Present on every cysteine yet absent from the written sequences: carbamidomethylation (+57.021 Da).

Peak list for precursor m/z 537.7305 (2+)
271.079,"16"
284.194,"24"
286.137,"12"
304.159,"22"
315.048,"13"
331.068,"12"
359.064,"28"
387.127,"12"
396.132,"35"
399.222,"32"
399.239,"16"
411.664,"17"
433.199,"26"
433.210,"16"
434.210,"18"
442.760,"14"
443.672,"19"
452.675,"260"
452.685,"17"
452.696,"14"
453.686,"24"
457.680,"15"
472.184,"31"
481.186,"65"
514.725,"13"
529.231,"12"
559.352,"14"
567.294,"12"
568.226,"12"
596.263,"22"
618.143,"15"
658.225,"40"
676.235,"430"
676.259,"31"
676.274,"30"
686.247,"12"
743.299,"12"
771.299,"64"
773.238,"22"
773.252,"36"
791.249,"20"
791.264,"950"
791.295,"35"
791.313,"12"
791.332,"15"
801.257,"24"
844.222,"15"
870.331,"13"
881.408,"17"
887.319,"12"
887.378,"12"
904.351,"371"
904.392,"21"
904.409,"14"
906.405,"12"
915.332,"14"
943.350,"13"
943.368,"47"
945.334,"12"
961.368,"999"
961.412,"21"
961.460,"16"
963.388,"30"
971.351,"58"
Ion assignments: y2 = 304.159, y3 = 433.199, y4 = 676.235, y5 = 791.264, y5^2 = 396.132, y6 = 904.351, y6^2 = 452.675, y7 = 961.368, y7^2 = 481.186, b3 = 284.194, b4 = 399.222, b6 = 771.299, y4-H2O = 658.225, y5-H2O = 773.252, y5-H2O^2 = 387.127, y6-NH3 = 887.319, y6-H2O^2 = 443.672, y7-H2O = 943.350, y7-H2O^2 = 472.184, a6 = 743.299, int GLD = 286.137, int DY[Phospho]-CO = 331.068, int DY[Phospho] = 359.064
Peptide matches:
1. LGLDY[Phospho]EER (99%)
Mods: phosphorylation on Y5; Matched intensity: 82%; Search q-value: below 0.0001; From protein: Prohibitin-2 (PHB2, Q99623); Protein positions: 124-131; Residues whose order the peaks leave open: E7-R8

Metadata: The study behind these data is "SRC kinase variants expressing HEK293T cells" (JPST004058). Sample organism: Homo sapiens. Recorded for this sample: strain: HEK293T; material: cell lysate; extract: TiO2 phosphopeptide enrichment. The digest was prepared with trypsin.